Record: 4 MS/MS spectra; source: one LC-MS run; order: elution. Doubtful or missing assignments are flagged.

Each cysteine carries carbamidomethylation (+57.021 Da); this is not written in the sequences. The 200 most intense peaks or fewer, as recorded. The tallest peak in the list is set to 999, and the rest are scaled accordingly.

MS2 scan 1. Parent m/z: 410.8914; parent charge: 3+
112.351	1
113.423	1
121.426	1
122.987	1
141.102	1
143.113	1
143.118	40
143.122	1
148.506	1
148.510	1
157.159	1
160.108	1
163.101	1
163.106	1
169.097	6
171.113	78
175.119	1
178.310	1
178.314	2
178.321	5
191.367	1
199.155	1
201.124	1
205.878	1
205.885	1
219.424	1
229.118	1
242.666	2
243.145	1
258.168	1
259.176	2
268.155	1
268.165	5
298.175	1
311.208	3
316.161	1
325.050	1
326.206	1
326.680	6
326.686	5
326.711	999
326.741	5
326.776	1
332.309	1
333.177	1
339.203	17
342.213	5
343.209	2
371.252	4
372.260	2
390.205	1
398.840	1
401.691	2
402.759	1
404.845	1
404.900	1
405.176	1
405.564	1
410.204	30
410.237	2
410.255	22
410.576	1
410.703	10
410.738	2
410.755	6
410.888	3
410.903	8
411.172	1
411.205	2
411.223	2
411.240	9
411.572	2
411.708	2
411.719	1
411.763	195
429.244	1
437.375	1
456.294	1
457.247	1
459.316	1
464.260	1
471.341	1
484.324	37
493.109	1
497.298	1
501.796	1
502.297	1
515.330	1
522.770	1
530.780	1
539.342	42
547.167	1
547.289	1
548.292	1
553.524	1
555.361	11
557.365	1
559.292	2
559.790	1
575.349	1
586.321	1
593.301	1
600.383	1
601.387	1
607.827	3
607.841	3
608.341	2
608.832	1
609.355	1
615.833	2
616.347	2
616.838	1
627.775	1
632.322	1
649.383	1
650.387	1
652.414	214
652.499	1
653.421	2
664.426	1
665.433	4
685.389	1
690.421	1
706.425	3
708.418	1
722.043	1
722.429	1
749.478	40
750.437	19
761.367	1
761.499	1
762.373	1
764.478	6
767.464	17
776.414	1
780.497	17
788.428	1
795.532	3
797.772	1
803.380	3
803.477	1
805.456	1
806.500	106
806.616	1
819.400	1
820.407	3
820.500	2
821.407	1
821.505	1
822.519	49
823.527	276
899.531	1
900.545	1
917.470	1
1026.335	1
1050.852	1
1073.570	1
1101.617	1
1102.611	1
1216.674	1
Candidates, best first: unidentified

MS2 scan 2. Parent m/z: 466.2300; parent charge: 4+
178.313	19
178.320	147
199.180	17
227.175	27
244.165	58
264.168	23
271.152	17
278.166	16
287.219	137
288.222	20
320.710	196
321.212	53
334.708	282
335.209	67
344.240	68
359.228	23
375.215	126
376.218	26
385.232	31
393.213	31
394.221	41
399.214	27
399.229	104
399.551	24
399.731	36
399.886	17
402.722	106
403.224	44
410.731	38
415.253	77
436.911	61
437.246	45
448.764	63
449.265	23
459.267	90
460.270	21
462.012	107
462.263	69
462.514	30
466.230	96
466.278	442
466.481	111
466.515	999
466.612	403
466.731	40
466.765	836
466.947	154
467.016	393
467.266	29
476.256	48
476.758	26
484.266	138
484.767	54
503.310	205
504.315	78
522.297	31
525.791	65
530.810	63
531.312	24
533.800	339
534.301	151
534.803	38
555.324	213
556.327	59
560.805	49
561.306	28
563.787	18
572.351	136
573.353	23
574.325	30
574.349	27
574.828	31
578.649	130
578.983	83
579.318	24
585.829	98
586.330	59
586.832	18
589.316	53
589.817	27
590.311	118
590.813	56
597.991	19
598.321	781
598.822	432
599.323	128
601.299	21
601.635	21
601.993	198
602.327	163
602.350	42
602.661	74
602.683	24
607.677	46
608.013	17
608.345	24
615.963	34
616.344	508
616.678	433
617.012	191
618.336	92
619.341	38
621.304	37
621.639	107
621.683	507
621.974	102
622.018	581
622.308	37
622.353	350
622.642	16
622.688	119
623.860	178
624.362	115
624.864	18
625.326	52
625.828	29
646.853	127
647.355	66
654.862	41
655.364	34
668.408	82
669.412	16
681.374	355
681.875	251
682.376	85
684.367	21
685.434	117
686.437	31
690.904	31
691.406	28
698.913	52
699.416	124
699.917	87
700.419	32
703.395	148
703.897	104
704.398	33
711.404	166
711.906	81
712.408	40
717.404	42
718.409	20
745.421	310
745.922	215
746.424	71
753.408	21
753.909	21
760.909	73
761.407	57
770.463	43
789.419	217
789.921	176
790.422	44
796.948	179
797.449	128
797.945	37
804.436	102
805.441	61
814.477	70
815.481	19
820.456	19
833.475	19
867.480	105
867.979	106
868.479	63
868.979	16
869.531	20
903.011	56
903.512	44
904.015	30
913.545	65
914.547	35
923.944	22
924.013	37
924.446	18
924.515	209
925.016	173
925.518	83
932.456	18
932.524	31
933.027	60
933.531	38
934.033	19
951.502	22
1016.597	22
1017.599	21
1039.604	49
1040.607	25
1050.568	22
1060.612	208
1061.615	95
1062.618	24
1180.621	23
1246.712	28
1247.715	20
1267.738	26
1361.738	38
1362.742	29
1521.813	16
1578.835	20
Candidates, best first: {"DNGHNVVEAIHAMLEGR": "very weak", "NPDRPNDDHQGRQRR picked at isotope +1": "very weak"}
Different peptides fit this precursor.
Matched peaks, taking the likeliest candidate: 466.48 -> p(4+)+i; 466.23 -> p(4+); 466.73 -> p(4+)+2i; 621.30 -> p(3+); 563.79 -> y10(2+)
Another precursor seems to contribute: LRGDLLEVFSVDKFPK [z=4] - 244.17 -> y2; 555.32 -> b5; 668.41 -> b6; 797.45 -> b7; 820.46 -> y7

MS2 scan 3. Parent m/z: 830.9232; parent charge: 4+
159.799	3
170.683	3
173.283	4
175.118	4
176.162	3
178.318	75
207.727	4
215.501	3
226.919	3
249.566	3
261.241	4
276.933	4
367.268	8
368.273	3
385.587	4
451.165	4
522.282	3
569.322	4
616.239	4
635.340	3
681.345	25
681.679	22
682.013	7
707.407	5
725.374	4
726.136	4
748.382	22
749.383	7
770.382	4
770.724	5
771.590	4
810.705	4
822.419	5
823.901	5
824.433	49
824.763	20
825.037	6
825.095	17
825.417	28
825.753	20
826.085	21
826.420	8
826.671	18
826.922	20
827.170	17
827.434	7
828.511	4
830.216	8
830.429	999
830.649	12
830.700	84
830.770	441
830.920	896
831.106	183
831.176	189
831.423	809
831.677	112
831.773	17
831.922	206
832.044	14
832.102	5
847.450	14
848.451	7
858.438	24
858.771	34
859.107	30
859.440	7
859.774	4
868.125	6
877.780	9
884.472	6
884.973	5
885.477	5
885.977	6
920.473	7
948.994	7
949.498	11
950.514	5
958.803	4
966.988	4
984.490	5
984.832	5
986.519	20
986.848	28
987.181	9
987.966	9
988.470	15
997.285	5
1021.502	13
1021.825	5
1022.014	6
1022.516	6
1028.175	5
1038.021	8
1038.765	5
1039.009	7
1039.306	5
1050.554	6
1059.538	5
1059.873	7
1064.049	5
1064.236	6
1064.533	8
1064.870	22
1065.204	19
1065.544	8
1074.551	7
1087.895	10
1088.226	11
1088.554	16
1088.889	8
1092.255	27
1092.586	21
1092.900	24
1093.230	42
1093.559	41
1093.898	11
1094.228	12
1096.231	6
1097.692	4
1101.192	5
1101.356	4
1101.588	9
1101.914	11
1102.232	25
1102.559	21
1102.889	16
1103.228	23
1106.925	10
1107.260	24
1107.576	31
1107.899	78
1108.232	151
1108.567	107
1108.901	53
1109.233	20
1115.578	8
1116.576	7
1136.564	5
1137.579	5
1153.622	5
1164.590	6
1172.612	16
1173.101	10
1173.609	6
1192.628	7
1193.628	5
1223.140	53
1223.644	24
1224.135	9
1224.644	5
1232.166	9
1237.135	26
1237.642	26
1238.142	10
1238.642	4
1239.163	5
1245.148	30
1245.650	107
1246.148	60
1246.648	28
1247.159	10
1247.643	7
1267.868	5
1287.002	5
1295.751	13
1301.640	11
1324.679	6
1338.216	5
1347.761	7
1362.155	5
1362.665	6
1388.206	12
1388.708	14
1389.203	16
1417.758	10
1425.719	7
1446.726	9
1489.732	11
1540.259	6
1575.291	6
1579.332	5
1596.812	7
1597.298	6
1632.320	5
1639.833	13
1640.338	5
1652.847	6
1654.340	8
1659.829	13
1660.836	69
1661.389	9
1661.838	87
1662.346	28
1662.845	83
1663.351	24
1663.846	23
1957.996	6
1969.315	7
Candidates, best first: {"LLQIDHPDTLLAHPADEFVSNFVGQDSTLK": "weak"}
Matched peaks: 830.92 -> p(4+); 831.18 -> p(4+)+i; 1108.57 -> y10; 1660.84 -> p(2+); 858.77 -> b23(3+)+i; 859.11 -> b23(3+)+2i; 825.42 -> b22(3+); 858.44 -> b23(3+); 748.38 -> y7; 1064.87 -> c29(3+)+i; 826.09 -> b22(3+)+2i; 825.75 -> b22(3+)+i; 826.92 -> p-NH3(4+)+i; 1065.20 -> c29(3+)+2i; 826.67 -> p-NH3(4+); 827.17 -> p-NH3(4+)+2i; 1389.20 -> c25(2+)+2i; 988.47 -> z18(2+)+i; 847.45 -> y8; 1388.71 -> c25(2+)+i; 1388.21 -> c25(2+); 949.50 -> c8; 987.97 -> z18(2+); 1065.54 -> c29(3+)+3i; 826.42 -> b22(3+)+3i; 1115.58 -> c20(2+); 1064.53 -> c29(3+); 848.45 -> y8+i; 1425.72 -> z13; 749.38 -> y7+i; 948.99 -> c17(2+); 859.44 -> b23(3+)+3i; 1347.76 -> c12; 1050.55 -> c9; 885.98 -> c16(2+)+3i; 884.47 -> c16(2+); 1136.56 -> z21(2+); 885.48 -> c16(2+)+2i; 884.97 -> c16(2+)+i; 522.28 -> b14(3+)

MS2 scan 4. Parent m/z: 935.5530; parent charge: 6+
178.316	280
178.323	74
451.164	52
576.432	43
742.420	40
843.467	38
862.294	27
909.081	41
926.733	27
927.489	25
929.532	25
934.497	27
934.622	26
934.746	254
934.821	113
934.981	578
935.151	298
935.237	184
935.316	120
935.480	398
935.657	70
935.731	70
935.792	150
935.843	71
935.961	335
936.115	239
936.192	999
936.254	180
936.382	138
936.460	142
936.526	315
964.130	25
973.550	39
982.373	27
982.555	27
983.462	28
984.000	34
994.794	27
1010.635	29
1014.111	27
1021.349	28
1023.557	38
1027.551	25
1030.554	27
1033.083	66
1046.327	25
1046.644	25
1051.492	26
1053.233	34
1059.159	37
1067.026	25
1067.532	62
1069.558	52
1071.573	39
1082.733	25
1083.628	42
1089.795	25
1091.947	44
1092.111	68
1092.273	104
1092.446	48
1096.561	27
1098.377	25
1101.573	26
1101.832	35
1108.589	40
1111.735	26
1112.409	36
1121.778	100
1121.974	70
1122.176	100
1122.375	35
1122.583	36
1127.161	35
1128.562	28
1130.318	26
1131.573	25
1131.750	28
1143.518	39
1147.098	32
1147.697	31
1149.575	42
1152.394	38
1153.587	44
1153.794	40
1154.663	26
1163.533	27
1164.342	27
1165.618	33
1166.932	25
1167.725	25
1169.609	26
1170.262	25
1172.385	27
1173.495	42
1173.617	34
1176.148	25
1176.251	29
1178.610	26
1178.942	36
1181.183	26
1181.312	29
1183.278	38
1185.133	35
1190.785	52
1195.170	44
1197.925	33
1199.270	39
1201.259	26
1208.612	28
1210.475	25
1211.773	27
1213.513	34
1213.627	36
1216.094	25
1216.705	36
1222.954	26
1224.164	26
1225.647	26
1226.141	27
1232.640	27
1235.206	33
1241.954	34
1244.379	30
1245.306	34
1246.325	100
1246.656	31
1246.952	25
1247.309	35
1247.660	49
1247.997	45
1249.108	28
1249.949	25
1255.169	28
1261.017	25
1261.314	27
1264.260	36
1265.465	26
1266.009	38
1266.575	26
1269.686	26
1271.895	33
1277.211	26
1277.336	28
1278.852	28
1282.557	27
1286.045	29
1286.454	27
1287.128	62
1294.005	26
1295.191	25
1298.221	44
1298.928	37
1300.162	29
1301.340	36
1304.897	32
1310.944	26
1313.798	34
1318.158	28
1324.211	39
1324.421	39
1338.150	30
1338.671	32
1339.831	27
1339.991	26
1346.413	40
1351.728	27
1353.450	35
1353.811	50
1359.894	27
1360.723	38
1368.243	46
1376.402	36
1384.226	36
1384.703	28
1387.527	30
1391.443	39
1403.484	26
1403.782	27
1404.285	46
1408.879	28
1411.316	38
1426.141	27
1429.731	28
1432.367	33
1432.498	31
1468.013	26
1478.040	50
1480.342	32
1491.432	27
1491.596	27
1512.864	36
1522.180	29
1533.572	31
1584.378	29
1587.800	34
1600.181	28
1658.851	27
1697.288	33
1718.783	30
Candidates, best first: no peptide assigned

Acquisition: Sample details: organism: Homo sapiens; method: Orbitrap Fusion Lumos, trypsin digest, EThcD. Proteolysis: trypsin. The data were collected using EThcD fragmentation.